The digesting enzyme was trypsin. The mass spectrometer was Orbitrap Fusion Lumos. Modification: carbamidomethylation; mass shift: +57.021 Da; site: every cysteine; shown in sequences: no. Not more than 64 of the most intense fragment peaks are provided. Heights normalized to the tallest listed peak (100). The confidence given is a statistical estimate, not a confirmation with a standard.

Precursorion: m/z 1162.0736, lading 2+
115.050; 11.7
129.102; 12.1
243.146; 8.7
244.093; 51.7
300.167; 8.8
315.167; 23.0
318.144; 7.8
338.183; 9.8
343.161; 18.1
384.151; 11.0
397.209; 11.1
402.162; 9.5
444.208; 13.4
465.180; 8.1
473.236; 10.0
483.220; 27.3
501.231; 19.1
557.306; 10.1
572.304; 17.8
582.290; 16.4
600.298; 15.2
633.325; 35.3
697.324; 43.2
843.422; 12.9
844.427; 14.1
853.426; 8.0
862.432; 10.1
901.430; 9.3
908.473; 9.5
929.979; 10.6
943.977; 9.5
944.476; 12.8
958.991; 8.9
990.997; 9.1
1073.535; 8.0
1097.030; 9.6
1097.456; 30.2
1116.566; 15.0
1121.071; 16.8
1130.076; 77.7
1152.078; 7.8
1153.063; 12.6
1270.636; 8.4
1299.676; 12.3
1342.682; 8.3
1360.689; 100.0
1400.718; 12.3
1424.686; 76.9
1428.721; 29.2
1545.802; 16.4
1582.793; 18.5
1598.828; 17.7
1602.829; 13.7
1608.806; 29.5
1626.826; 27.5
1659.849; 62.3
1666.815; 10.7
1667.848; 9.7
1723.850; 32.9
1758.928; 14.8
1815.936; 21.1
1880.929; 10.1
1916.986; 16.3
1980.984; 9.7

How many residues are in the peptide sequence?
Length: 23 residues.

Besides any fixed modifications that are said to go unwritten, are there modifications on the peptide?
Yes. Modification list: oxidation on M21.

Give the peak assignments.
697.324 y_6
1424.686 y_12
1666.815 y_15 +GGK
1980.984 y_19
990.997 y_19^2+
115.050 b_2 +GG
244.093 b_3 +E
343.161 b_4 +V
444.208 b_5 +T
501.231 b_6 +G
600.298 b_7 +V
1299.676 b_14
1428.721 b_15 +E
1626.826 b_17 +PT
862.432 b_18^2+ +P
943.977 b_19^2+ +Y
633.325 y_6-CH4SO
1116.566 y_10-CH4SO
1360.689 y_12-CH4SO
1545.802 y_14-CH4SO
1602.829 y_15-CH4SO
1659.849 y_16-CH4SO
1815.936 y_18-CH4SO
1916.986 y_19-CH4SO
958.991 y_19-CH4SO^2+
483.220 b_6-H2O
582.290 b_7-H2O
1608.806 b_17-H2O
853.426 b_18-H2O^2+
315.167 a_4
473.236 a_6
572.304 a_7
1400.718 a_15
1598.828 a_17
1130.076 p-CH4SO^2+
1153.063 p-H2O^2+
243.146 int. GGK
300.167 int. GGGK
318.144 int. PYG
465.180 int. PYGM(ox)
944.476 b_19^2+ 13C

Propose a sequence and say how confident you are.
GGEVTGVGGGKPFREPTPYGM(ox)TL (near certain)

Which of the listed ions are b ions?
b2, b3, b4, b5, b6, b7, b14, b15, b17, b18 and b19.

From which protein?
GldJ (porK, A0A0H5BME7), residues 35 to 57; the same sequence is also encoded elsewhere (other genes: 3).

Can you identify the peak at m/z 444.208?
You are looking at b_5 at m/z 444.208, which corresponds to the first 5 residues (GGEVT), charge 1+.

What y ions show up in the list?
y6, y12, y15 and y19.